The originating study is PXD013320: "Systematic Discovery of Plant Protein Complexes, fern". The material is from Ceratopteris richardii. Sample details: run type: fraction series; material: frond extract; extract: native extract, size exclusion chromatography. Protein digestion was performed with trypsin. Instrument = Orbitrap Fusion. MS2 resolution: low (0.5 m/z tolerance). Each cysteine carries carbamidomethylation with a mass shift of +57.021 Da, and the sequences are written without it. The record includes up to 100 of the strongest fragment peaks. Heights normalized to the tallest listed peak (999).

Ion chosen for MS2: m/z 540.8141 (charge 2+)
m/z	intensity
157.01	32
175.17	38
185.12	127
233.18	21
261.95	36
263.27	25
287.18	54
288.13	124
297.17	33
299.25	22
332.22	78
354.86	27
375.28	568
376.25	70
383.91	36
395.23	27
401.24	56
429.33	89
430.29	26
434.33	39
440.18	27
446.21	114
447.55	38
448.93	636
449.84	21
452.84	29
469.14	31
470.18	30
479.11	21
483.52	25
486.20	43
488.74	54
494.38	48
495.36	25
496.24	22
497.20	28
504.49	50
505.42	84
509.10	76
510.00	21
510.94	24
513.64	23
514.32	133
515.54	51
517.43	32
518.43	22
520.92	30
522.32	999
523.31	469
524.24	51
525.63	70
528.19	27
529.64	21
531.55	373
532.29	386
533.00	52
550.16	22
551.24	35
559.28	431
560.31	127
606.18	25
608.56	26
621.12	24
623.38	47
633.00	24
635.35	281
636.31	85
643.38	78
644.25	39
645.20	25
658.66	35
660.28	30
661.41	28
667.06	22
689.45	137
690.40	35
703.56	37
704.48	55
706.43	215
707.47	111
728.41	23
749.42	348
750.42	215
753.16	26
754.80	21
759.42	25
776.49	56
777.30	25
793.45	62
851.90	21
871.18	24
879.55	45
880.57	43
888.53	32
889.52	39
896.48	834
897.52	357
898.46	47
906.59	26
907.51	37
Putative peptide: ALFNLFSLR
Estimated confidence: almost certain
Alternative assignments: nothing close
Mods: none
Precursor mass error: +0.8 ppm
Intensity explained: 71%
Cleavages seen: 8 of 8
Species: Ceratopteris richardii
Neutral mass: 1079.614 Da
Peak identities: 175.17: y1, 185.12: b2, 288.13: y2, 332.22: b3, 375.28: y3, 376.25: y3 M+1, 429.33: b4-NH3, 430.29: b4-NH3 M+1, 446.21: b4, 448.93: y7^2+, 505.42: y8^2+, 522.32: y4, 523.31: y4 M+1, 531.55: parent-H2O^2+, 559.28: b5, 560.31: b5 M+1, 635.35: y5, 636.31: y5 M+1, 689.45: b6-NH3, 690.40: b6-NH3 M+1, 706.43: b6, 707.47: b6 M+1, 749.42: y6, 750.42: y6 M+1, 793.45: b7, 888.53: b8-H2O, 889.52: b8-NH3, 896.48: y7, 897.52: y7 M+1, 906.59: b8